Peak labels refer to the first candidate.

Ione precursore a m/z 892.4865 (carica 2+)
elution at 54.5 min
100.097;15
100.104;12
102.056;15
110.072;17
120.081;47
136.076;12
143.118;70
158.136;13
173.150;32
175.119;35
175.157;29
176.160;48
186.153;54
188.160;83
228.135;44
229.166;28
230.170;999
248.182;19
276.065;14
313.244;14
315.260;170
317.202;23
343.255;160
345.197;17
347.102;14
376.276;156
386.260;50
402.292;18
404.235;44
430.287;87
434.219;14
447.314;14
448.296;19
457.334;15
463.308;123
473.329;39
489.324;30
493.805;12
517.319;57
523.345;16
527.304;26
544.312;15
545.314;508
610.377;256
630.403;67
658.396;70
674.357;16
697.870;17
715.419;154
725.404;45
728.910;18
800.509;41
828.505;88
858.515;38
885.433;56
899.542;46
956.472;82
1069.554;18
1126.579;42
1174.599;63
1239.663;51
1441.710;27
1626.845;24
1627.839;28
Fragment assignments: imm F (120.081), cleaved tag (230.170), int. C[Carbamidomethyl]D (276.065), a1 (315.260), b1 (343.255), int. AC[Carbamidomethyl]D (347.102), y1 (376.276), a2 (402.292), b2 (430.287), y2 (463.308), a3 (517.319), b3-H2O (527.304), b3 (545.314), y3 (610.377), a4 (630.403), b4 (658.396), b5 (715.419), y4 (725.404), a6 (800.509), b6 (828.505), y5 (885.433), b7 (899.542), y6 (956.472), y7 (1069.554), y8 (1126.579), b9 (1174.599), y9 (1239.663), y11 (1441.710)
Leading candidate: [TMT6plex]-ISDLGLAC[Carbamidomethyl]DFSK[TMT6plex] (firm, 99%)
Mods: a TMT 6/10/11-plex tag on the N-terminus, carbamidomethylation on C8 and a TMT 6/10/11-plex tag on K12 | Elemental formula: C73[13C]8H132N16[15N]2O24S | Calculated monoisotopic mass: 1782.9592 Da | Explained intensity: 78% | Backbone bonds with an ion: 11 of 11 | Observed mass: 1782.958 Da | Order taken from the database: none

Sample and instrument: Sample: Mus musculus. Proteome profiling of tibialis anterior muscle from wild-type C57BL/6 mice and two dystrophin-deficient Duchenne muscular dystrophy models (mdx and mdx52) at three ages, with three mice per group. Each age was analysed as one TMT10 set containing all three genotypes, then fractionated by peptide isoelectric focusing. Sample details: strain: C57BL/6 background; material: tibialis anterior muscle; health: mixed: healthy and Duchenne muscular dystrophy models; multiplexed genotypes: wild type, mdx, mdx52 (3 mice each); fraction: IEF fraction 23. Proteolysis was carried out with trypsin. MS2 spectra: HCD, acquired on Q Exactive.